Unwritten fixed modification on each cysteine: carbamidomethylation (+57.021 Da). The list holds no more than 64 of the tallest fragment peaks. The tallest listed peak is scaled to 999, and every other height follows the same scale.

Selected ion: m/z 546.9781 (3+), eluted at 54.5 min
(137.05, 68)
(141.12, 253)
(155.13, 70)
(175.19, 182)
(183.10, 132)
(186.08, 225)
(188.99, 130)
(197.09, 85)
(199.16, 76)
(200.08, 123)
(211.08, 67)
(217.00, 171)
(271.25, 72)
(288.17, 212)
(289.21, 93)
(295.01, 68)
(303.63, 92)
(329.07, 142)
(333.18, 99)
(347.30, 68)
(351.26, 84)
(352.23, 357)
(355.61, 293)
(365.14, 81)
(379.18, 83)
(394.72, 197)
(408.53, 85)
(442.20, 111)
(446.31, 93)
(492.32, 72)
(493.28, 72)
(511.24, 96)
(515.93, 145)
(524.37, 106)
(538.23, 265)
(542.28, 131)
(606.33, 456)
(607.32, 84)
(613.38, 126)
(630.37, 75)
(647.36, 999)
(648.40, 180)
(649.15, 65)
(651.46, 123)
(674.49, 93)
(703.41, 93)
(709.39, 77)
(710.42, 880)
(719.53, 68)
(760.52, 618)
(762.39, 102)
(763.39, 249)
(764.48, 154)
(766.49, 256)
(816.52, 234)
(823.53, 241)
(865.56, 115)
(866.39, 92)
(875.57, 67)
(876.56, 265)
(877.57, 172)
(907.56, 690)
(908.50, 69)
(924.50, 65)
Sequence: LQHINPLLPACLNK[+8.0142]
How sure: near certain
Formula: C67[13C]6H123N19[15N]2O19S; Calculated mass: 1637.9167 Da; Precursor mass error: -2.6 ppm; Intensity explained: 30%; Bonds covered: 10 of 13; Species: Homo sapiens; Observed mass: 1637.912 Da; Order not fixed by the main ion series: Q2-H3, C11-N13
Marked peaks: 137.05 (y1-H2O); 155.13 (y1); 303.63 (b5 2+); 351.26 (a3); 352.23 (b6 2+); 379.18 (b3); 492.32 (b4); 524.37 (y4-H2O); 542.28 (y4); 606.33 (b5); 607.32 (b5 isotope); 613.38 (y5); 703.41 (b6); 710.42 (y6); 763.39 (y13 2+); 816.52 (b7); 823.53 (y7)

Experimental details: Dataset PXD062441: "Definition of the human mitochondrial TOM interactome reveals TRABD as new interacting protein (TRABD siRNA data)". Source organism: Homo sapiens. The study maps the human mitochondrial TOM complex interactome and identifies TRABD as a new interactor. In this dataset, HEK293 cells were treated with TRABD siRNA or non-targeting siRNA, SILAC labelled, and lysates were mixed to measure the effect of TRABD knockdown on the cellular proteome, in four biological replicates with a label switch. Conditions of this sample: strain: HEK293 Flp-In T-REx; material: whole cell lysate; medium: SILAC DMEM high glucose with 10% dialyzed FBS; time: 72 h after siRNA transfection; silac mix: TRABD siRNA versus non-targeting siRNA. Proteins were digested with trypsin. MS2 spectra: HCD, acquired on Orbitrap Ascend. Fragment masses are of low resolution, good to about 0.5 m/z.